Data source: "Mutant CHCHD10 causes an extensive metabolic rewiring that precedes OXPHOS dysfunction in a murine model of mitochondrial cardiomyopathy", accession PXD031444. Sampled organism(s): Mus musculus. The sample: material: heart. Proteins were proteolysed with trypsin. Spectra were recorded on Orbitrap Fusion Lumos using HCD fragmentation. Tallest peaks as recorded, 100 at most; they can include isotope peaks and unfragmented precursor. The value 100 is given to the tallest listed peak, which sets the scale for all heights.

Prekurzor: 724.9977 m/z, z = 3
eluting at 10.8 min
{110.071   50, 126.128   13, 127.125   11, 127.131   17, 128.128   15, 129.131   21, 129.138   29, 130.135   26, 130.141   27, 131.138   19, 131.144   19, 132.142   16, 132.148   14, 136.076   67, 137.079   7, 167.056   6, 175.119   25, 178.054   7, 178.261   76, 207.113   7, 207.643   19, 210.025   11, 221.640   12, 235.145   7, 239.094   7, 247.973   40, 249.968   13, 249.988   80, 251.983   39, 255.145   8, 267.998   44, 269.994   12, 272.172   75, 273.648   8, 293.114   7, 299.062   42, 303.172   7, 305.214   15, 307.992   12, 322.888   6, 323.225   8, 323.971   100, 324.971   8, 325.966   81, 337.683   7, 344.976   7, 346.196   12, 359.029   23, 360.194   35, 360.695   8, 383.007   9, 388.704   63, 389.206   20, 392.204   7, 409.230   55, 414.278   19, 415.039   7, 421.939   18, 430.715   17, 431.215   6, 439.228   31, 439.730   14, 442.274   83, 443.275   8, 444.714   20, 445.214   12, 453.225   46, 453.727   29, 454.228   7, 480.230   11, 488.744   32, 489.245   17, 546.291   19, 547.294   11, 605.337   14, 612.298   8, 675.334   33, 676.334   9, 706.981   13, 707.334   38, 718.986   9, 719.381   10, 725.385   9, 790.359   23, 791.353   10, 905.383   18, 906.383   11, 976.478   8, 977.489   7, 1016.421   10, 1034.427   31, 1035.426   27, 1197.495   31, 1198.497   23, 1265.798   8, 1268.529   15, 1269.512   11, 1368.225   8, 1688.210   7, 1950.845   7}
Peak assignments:
y1+: 175.119
y2+: 272.172
y3+: 409.230
y4+: 546.291
y4++: 273.648
y5+: 675.334
y6+: 790.359
y7+: 905.383
y8+: 1034.427
y9+: 1197.495
y10+: 1268.529
b1+: 442.274
b1++: 221.640
b2+: 605.337
b2++: 303.172
b3+: 719.381
b3++: 360.194
b4++: 388.704
b5++: 453.225
b6+: 976.478
b6++: 488.744
y2-NH3+: 255.145
y3-NH3+: 392.204
y8-H2O+: 1016.421
b5-NH3++: 444.714
b6-NH3++: 480.230
a1+: 414.278
prec-H2O+++: 718.986
internal-YE: 293.114
imm(H): 110.071
imm(Y): 136.076
intact tag: 305.214
tag reporter: 126.128
tag reporter: 127.125
tag reporter: 127.131
tag reporter: 128.128
tag reporter: 129.131
tag reporter: 129.138
tag reporter: 130.135
tag reporter: 130.141
tag reporter: 131.138
tag reporter: 131.144
tag reporter: 132.142
tag reporter: 132.148
imm(Y) 13C: 137.079
b3++ 13C: 360.695
b4++ 13C: 389.206
b1+ 13C: 443.275
b5-NH3++ 13C: 445.214
b5++ 13C: 453.727
b5++ 13C2: 454.228
b6++ 13C: 489.245
y4+ 13C: 547.294
y5+ 13C: 676.334
y7+ 13C: 906.383
b6+ 13C: 977.489
y8+ 13C: 1035.426
y9+ 13C: 1198.497
Assignment: (+304.21)-HYNGEAYEDDEHHPR, probability 99%
Modified residues: a TMTpro tag on the N-terminus
Monoisotopic mass: 2171.9581 Da
Mass error: +6.0 ppm
Bond coverage: 14 of 14
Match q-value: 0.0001
From protein: DnaJ homolog subfamily A member 1 (Dnaja1, P63037)
Order not shown by the fragments: none